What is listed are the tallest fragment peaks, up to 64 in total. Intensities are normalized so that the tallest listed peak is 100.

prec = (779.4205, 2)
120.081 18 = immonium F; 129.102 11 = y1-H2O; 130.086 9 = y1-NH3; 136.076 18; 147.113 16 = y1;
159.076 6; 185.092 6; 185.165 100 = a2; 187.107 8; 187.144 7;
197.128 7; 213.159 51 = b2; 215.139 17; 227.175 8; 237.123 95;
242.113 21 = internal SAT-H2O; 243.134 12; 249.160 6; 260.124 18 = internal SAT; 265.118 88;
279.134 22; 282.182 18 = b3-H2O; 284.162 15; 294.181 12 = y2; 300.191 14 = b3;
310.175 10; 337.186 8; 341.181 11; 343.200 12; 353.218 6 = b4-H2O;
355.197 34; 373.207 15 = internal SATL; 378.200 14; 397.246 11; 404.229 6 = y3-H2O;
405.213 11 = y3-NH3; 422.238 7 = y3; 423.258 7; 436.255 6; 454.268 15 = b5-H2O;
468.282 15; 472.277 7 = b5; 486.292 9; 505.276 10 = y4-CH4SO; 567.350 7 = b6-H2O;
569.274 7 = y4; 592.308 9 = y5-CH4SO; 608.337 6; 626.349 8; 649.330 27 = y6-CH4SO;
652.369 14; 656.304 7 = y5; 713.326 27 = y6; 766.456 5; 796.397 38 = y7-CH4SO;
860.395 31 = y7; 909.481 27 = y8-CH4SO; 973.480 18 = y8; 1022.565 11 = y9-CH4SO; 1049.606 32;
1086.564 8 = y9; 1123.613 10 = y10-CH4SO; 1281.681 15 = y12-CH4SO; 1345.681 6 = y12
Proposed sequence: IVSATLLFGSM(ox)QFK
Match confidence: firm
Modifications: oxidation on M11; Formula: C72H116N16O20S; Error: -0.5 ppm; Matched intensity: 54%; Bond coverage: 11 of 13; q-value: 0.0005; Order not fixed by the main ion series: I1-V2, A4-T5

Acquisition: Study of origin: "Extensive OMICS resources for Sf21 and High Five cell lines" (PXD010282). The study's record names Spodoptera frugiperda and Trichoplusia ni. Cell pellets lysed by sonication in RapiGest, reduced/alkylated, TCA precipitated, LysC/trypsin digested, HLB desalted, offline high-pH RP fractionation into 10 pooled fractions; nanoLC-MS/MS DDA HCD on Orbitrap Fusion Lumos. The proteins were cleaved with trypsin. Fragment m/z values are singly charged equivalents where a charge could be assigned, and as recorded otherwise.